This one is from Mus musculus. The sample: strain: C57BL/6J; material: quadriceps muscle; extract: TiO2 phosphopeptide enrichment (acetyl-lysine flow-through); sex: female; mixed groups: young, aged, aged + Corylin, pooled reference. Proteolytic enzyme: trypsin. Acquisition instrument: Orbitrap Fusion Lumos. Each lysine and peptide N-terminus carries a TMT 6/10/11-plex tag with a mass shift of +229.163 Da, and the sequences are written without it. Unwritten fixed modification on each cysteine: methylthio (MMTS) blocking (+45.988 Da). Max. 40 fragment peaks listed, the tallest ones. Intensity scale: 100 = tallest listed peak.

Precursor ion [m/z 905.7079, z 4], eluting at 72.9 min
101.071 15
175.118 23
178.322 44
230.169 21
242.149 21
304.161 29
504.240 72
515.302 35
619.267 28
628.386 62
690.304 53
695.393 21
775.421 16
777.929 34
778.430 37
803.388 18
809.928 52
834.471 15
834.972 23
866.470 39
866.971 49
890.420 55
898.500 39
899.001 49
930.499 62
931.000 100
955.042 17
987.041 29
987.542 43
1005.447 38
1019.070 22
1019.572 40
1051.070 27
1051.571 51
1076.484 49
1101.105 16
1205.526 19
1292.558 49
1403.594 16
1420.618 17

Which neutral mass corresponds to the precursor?
3618.802 Da, from (m/z − 1.00728) × 4.

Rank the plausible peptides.
- MVALMQEKNDLQLQVQSEADSLADAEER (confidence 0.90)

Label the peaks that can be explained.
m/z 504.240: y4
m/z 890.420: y8
m/z 690.304: y6
m/z 1051.571: b14++ 13C
m/z 1292.558: y12
m/z 1076.484: y10
m/z 987.542: b13++ 13C
m/z 1005.447: y9
m/z 304.161: y2
m/z 987.041: b13++
m/z 619.267: y5
m/z 1051.070: b14++
m/z 175.118: y1
m/z 242.149: internal-LQ
m/z 230.169: intact tag
m/z 1205.526: y11
m/z 803.388: y7
m/z 1420.618: y13
m/z 1403.594: y13-NH3
m/z 101.071: imm. Q

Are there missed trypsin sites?
The count is 1, after K8.

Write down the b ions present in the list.
b13 and b14.

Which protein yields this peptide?
Myosin-1 (Myh1, Q5SX40), residues 884 to 911.

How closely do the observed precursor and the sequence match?
Computed m/z 905.7142, giving -6.9 ppm error.